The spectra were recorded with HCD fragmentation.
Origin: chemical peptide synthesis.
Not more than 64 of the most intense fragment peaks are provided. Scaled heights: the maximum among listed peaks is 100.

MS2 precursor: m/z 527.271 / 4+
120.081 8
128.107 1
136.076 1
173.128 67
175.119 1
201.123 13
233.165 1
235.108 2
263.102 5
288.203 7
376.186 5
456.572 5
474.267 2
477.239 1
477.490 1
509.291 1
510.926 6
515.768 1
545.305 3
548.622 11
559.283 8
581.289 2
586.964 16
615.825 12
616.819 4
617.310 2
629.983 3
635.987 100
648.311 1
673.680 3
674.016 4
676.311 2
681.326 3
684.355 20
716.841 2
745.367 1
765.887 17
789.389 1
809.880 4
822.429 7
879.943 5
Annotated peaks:
- 175.119: y1
- 288.203: y2
- 474.267: y4
- 545.305: y5
- 515.768: y9²⁺
- 559.283: y10²⁺
- 615.825: y11²⁺
- 684.355: y12²⁺
- 456.572: y12³⁺
- 765.887: y13²⁺
- 510.926: y13³⁺
- 822.429: y14²⁺
- 548.622: y14³⁺
- 879.943: y15²⁺
- 586.964: y15³⁺
- 635.987: y16³⁺
- 477.239: y16⁴⁺
- 673.680: y17³⁺
- 201.123: b2
- 616.819: b10²⁺
- 173.128: a2
- 235.108: int. FD-CO
- 263.102: int. FD
- 376.186: int. LFD
- 120.081: immonium F
- 136.076: immonium Y
- 477.490: y16⁴⁺ 13C
- 674.016: y17³⁺ 13C
Possible sequences:
  SLFDIYHLSREAEAGELR - very high
Modified residues: none; Formula: C93H144N26O30; Cleavages seen: 14 of 17; Neutral mass: 2105.055 Da